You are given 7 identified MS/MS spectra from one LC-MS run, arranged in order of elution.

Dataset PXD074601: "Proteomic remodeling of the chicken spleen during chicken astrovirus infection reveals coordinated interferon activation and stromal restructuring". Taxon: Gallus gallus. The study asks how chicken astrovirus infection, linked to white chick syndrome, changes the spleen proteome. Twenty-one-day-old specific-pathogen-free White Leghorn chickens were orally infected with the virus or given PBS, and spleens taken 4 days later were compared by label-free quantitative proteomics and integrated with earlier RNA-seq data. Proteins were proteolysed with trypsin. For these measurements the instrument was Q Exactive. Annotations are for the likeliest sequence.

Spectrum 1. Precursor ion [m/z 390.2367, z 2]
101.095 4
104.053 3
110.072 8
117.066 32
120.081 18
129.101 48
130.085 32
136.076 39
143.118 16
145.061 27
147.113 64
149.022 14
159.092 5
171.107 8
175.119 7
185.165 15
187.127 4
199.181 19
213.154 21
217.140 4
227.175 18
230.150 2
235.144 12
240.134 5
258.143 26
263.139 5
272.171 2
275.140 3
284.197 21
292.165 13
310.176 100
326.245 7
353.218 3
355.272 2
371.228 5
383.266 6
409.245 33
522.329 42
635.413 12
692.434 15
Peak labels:
| m/z | ion |
|---|---|
| 147.113 | y1 |
| 310.176 | y2 |
| 409.245 | y3 |
| 522.329 | y4 |
| 635.413 | y5 |
| 692.434 | y6 |
| 145.061 | b2 |
| 258.143 | b3 |
| 371.228 | b4 |
| 129.101 | y1-H2O |
| 130.085 | y1-NH3 |
| 292.165 | y2-H2O |
| 240.134 | b3-H2O |
| 353.218 | b4-H2O |
| 117.066 | a2 |
| 230.150 | a3 |
| 199.181 | int. LL-CO |
| 227.175 | int. LL |
| 235.144 | int. VY-CO |
| 263.139 | int. VY |
| 284.197 | int. GLL |
| 326.245 | int. LLV |
| 383.266 | int. GLLV |
| 136.076 | imm Y |
Proposed sequence: SGLLVYK, 99%
Theoretical neutral mass: 778.4589 Da; Matched intensity: 81%; Bonds covered: 6 of 6; Peptide ends: one end was not made by the enzyme; Residues whose order the peaks leave open: none

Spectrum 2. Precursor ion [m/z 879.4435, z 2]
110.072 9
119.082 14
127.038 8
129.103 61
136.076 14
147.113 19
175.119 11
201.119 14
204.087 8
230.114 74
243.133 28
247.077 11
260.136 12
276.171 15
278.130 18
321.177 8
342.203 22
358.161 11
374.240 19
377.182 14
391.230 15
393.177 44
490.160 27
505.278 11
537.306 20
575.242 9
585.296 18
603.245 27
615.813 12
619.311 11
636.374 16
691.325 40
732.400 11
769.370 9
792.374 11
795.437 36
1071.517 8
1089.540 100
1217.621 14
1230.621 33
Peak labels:
| m/z | ion |
|---|---|
| 147.113 | y1 |
| 321.177 | y3 |
| 691.325 | y7 |
| 792.374 | y8 |
| 1089.540 | y11 |
| 230.114 | b2 |
| 393.177 | b3 |
| 129.103 | y1-H2O |
| 136.076 | imm Y |
Proposed sequence: TQYFKPSLTPSADSSK at M+1, 99%
Theoretical neutral mass: 1755.8679 Da; Matched intensity: 43%; Bonds covered: 7 of 15; Residues whose order the peaks leave open: T1-Q2, F4-K5, P6-L8, P10-D13

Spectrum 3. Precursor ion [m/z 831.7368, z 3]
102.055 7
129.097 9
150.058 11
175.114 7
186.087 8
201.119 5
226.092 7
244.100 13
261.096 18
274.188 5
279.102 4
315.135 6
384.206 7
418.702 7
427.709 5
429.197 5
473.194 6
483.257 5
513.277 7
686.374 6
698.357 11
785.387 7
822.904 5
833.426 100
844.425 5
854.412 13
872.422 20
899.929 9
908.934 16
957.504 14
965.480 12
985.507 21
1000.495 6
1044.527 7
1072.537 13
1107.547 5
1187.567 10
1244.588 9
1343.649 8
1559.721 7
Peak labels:
| m/z | ion |
|---|---|
| 150.058 | y1 |
| 279.102 | y2 |
| 854.412 | y16++ |
| 513.277 | b4 |
| 698.357 | b6 |
| 785.387 | b7 |
| 872.422 | b8 |
| 985.507 | b9 |
| 1072.537 | b10 |
| 1187.567 | b11 |
| 1244.588 | b12 |
| 1343.649 | b13 |
| 1559.721 | b15 |
| 844.425 | b16++ |
| 908.934 | b17++ |
| 965.480 | b18++ |
| 1107.547 | b21++ |
| 427.709 | b8-H2O++ |
| 899.929 | b17-H2O++ |
| 186.087 | int. GQ |
| 102.055 | imm E |
Proposed sequence: RLNEGQSSLSN[+0.9840]GVTDKELVANEM at M+1, 90%
Theoretical neutral mass: 2491.1860 Da; Matched intensity: 47%; Bonds covered: 15 of 22; Residues whose order the peaks leave open: R1-E4, G5-Q6, T14-D15, V19-N21

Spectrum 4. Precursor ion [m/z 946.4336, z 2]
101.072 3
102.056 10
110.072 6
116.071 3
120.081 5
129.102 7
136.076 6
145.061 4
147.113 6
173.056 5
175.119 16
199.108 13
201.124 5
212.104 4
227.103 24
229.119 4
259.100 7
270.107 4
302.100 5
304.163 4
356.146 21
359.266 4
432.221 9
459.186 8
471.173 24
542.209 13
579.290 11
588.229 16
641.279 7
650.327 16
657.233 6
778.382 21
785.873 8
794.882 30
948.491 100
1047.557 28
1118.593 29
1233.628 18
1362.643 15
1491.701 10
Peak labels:
| m/z | ion |
|---|---|
| 175.119 | y1 |
| 304.163 | y2 |
| 432.221 | y3 |
| 579.290 | y4 |
| 650.327 | y5 |
| 778.382 | y6 |
| 948.491 | y8 |
| 1047.557 | y9 |
| 1118.593 | y10 |
| 1233.628 | y11 |
| 1362.643 | y12 |
| 1491.701 | y13 |
| 794.882 | y14++ |
| 173.056 | b2 |
| 302.100 | b3 |
| 657.233 | b6 |
| 785.873 | y14-H2O++ |
| 145.061 | a2 |
| 199.108 | int. EP-CO |
| 227.103 | int. EP |
| 356.146 | int. EPE |
| 471.173 | int. PEED |
| 542.209 | int. PEEDA |
| 641.279 | int. PEEDAV |
| 101.072 | imm Q |
| 102.056 | imm E |
| 120.081 | imm F |
Proposed sequence: N[+0.9840]GEPEEDAVGLQAFQER at M+2, 90%
Theoretical neutral mass: 1888.8439 Da; Matched intensity: 85%; Bonds covered: 14 of 16; Residues whose order the peaks leave open: N1-G2, G10-L11

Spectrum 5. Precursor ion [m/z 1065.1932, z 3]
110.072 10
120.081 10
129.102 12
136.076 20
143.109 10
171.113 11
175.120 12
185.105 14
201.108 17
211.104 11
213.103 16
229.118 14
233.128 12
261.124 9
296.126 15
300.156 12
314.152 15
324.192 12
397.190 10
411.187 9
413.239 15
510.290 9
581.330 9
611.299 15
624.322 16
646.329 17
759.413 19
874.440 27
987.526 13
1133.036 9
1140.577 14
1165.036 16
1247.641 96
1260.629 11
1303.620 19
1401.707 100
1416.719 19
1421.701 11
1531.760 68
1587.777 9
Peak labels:
| m/z | ion |
|---|---|
| 175.120 | y1 |
| 646.329 | y6 |
| 759.413 | y7 |
| 874.440 | y8 |
| 987.526 | y9 |
| 1247.641 | y11 |
| 624.322 | y11++ |
| 171.113 | b2 |
| 300.156 | b3 |
| 413.239 | b4 |
| 1531.760 | b13 |
| 1421.701 | b25-H2O++ |
| 229.118 | int. LD |
| 233.128 | int. PY-CO |
| 261.124 | int. PY |
| 136.076 | imm Y |
Proposed sequence: GLEILAEREEYLDPDTTPYLDIANQTGR at M+1, 90%
Theoretical neutral mass: 3191.5623 Da; Matched intensity: 49%; Bonds covered: 10 of 27; Residues whose order the peaks leave open: G1-L2, L5-D13, P14-T17, P18-Y19, A23-G27

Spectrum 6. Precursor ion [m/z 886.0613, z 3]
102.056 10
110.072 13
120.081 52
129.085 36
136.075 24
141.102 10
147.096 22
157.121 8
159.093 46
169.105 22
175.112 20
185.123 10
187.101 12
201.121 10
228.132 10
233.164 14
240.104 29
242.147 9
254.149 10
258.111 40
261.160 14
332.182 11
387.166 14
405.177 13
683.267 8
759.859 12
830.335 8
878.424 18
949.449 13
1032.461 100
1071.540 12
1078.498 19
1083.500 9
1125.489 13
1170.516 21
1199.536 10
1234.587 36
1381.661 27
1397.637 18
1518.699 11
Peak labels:
| m/z | ion |
|---|---|
| 878.424 | y8 |
| 949.449 | y9 |
| 1078.498 | y10 |
| 1234.587 | y12 |
| 1381.661 | y13 |
| 1518.699 | y14 |
| 759.859 | y14++ |
| 1032.461 | y19++ |
| 1125.489 | y20++ |
| 258.111 | b2 |
| 405.177 | b3 |
| 387.166 | b3-H2O |
| 102.056 | a1 |
| 201.121 | int. SI |
| 683.267 | int. PAVC[+45.9877]EH |
| 110.072 | imm H |
| 120.081 | imm F |
| 159.093 | imm W |
Proposed sequence: EQFWPAVC[+45.9877]EHFGVEATGEESSIR at M+2, 90%
Theoretical neutral mass: 2653.1577 Da; Matched intensity: 57%; Bonds covered: 9 of 22; Residues whose order the peaks leave open: E1-Q2, P5-E9, G12-V13, T16-R23

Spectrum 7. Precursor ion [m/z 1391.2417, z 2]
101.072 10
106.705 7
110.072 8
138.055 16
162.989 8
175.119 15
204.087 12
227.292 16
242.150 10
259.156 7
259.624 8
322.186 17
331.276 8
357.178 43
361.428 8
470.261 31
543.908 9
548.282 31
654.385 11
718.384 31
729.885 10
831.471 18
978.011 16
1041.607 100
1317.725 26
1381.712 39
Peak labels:
| m/z | ion |
|---|---|
| 175.119 | y1 |
| 322.186 | y2 |
| 548.282 | y4 |
| 718.384 | y6 |
| 831.471 | y7 |
| 1041.607 | y9 |
| 978.011 | y17++ |
| 357.178 | b3 |
| 470.261 | b4 |
| 654.385 | b6 |
| 1381.712 | precursor-H2O++ |
| 242.150 | int. QL |
| 101.072 | imm Q |
| 110.072 | imm H |
Proposed sequence: VEQLIAGDGSLNHEYLPILGLPEFR at M+1, 90%
Theoretical neutral mass: 2779.4545 Da; Matched intensity: 74%; Bonds covered: 10 of 24; Residues whose order the peaks leave open: V1-Q3, I5-A6, G7-D8, G9-L16, P17-I18, G20-L21, P22-E23